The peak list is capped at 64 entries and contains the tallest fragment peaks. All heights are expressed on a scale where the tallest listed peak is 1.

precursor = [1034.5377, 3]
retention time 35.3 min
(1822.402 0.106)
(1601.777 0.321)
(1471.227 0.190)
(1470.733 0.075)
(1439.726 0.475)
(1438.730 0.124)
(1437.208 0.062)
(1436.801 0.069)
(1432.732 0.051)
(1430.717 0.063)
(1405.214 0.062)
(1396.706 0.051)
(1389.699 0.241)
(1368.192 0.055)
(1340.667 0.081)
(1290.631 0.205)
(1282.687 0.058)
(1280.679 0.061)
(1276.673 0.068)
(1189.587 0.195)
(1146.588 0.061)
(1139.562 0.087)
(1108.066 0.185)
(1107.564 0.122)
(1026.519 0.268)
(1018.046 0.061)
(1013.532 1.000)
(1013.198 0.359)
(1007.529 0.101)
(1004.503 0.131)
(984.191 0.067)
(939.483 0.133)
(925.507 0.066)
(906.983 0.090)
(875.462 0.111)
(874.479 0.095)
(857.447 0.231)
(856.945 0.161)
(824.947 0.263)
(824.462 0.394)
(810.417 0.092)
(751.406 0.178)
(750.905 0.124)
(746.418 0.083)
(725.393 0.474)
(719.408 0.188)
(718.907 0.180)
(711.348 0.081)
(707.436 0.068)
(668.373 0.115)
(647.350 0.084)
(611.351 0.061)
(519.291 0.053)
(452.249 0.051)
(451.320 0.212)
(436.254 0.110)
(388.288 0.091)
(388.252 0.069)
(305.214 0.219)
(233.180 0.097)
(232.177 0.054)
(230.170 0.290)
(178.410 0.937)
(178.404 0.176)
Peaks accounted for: 451.32 (y1), 611.35 (y2), 668.37 (y3), 725.39 (y4), 824.46 (y5), 939.48 (y6), 1026.52 (y7), 1189.59 (y8), 1290.63 (y9), 1389.70 (y10), 1601.78 (y12), 1146.59 (y15^2), 452.25 (b1), 711.35 (b3), 810.42 (b4), 750.91 (b7^2), 856.95 (b9^2), 1139.56 (b14^2), 519.29 (b2-CH4SO), 647.35 (b3-CH4SO), 746.42 (b4-CH4SO), 875.46 (b5-CH4SO), 1004.50 (b6-CH4SO), 1436.80 (b7-CH4SO), 1013.20 (parent-CH4SO^3), 305.21 (whole tag), 751.41 (b7^2 13C), 857.45 (b9^2 13C), 1013.53 (parent-CH4SO^3 13C)
Best hit: (+304.21)-M(+15.99)MQVEEK(+304.21)PDVTYSDVGGC(+57.02)K(+304.21)
Posterior probability: 0.65
Other contenders: (+304.21)-MM(+15.99)QVEEK(+304.21)PDVTYSDVGGC(+57.02)K(+304.21) (confidence 0.25)
From protein: 26S proteasome regulatory subunit 7 (PSMC2, P35998) | Protein's organism: Homo sapiens

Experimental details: This sample is of Homo sapiens origin. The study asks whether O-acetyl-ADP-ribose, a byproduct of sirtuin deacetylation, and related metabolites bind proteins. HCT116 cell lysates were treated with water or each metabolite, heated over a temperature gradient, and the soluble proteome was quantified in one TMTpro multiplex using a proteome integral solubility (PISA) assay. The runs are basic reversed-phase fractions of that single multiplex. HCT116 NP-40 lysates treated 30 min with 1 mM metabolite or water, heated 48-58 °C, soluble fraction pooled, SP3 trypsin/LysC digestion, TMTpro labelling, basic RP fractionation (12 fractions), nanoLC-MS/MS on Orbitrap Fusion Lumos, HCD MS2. Recorded for this sample: strain: HCT116; material: cell lysate; extract: soluble fraction after 48-58 °C heat gradient; multiplexed treatments: water control, O-acetyl-ADP-ribose, ADP-ribose, nicotinamide, NAD, AMP (1 mM each). Protein cleavage by trypsin. Note that the data were acquired on Orbitrap Fusion Lumos with HCD fragmentation.